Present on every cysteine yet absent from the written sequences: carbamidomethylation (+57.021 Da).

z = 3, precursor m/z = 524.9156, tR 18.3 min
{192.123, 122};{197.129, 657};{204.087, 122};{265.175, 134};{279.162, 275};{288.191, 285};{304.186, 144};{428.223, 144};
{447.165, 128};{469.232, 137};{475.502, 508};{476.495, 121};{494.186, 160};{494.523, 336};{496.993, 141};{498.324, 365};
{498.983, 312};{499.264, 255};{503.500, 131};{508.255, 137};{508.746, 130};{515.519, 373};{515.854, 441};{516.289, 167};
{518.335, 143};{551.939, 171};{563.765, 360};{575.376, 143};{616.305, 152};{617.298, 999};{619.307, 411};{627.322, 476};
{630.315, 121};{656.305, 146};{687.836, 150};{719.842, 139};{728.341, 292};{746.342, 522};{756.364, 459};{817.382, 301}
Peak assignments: 617.30 (y5) | 746.34 (y6 +E) | 817.38 (y7 +A) | 428.22 (b4) | 499.26 (b5 +A) | 627.32 (b6 +Q) | 756.36 (b7 +E) | 728.34 (y6-H2O)
ID: ARAEAQEAEDQQAR
Conf.: 0.90
Other possibilities: none in contention
Molecular formula: C61H101N23O26; Calculated monoisotopic mass: 1571.7288 Da; Mass error: -2.4 ppm; Explained intensity: 32%; From protein: ProSAAS (PCSK1N, Q9UHG2); Species: Homo sapiens; Neutral mass: 1571.725 Da; Order not shown by the fragments: A1-E4, D10-R14

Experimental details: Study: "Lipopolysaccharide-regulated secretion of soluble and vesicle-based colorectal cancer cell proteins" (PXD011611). The origin of the sample is Homo sapiens. Proteins were proteolysed with trypsin. Spectra from Q Exactive, fragmentation method HCD.